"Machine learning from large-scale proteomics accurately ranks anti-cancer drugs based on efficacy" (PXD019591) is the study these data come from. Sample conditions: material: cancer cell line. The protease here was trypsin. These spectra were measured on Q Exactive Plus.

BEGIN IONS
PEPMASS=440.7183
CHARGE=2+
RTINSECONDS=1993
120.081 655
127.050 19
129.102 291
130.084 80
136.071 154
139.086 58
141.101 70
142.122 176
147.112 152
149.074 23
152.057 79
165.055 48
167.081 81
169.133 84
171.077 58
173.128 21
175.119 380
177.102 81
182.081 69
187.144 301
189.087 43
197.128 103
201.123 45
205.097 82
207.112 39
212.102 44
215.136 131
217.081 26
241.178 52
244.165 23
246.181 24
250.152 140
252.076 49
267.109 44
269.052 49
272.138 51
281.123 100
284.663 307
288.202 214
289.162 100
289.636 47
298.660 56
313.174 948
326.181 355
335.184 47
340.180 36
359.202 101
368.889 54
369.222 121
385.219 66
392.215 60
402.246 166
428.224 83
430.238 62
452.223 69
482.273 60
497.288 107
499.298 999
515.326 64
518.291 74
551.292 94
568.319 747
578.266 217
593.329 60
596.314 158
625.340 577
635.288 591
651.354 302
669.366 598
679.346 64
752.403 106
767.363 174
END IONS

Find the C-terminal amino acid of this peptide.
Arginine (R).

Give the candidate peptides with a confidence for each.
ITS[Phospho]PNIR (confidence 0.99)

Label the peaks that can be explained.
[(175.119, "y1"), (187.144, "a2"), (197.128, "b2-18"), (215.136, "b2"), (250.152, "y4^2"), (284.663, "y5-98^2"), (288.202, "y2"), (335.184, "y6-98^2"), (385.219, "y3-17"), (402.246, "y3"), (482.273, "y4-17"), (499.298, "y4"), (568.319, "y5-98"), (669.366, "y6-98")]